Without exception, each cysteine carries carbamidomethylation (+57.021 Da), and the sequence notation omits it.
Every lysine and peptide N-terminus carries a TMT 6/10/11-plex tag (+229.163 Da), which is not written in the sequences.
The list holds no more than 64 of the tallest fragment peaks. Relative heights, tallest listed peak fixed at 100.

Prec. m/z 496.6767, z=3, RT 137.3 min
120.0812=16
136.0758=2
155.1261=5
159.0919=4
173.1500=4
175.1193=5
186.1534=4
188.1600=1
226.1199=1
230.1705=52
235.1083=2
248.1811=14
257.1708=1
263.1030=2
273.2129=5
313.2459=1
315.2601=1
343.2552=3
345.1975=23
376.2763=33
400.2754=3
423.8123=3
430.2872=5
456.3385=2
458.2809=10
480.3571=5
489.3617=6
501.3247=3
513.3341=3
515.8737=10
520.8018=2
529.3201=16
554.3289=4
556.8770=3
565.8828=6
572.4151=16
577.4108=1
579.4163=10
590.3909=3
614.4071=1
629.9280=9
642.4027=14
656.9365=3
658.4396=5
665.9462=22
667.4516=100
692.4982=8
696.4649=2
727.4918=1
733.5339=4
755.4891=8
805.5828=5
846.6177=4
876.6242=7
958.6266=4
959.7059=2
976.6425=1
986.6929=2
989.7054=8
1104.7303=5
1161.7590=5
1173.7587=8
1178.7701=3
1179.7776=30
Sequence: DLALLKK, 99%
Modifications: only the fixed ones | Chemical formula: C61[13C]12H129N12[15N]3O16 | Calculated mass: 1487.0055 Da | Matched intensity: 39% | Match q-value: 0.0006 | Taxon: Homo sapiens
Marked peaks: 230.1705 (tag ion), 345.1975 (b1), 376.2763 (y1), 423.8123 (y3²⁺), 430.2872 (a2), 458.2809 (b2), 480.3571 (y4²⁺), 501.3247 (a3), 515.8737 (y5²⁺), 529.3201 (b3), 556.8770 (b6²⁺), 572.4151 (y6²⁺), 614.4071 (a4), 642.4027 (b4), 727.4918 (a5), 733.5339 (y2), 755.4891 (b5), 846.6177 (y3), 959.7059 (y4)

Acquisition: Taxonomy: Homo sapiens. Sample conditions: material: lung tissue; clinical group: never-smoker lung adenocarcinoma without EGFR or ALK alteration; extract: tryptic peptides, high-pH reversed-phase fraction, global proteome; fraction: 24. The protease used was trypsin. Recorded with HCD fragmentation (instrument: Q Exactive).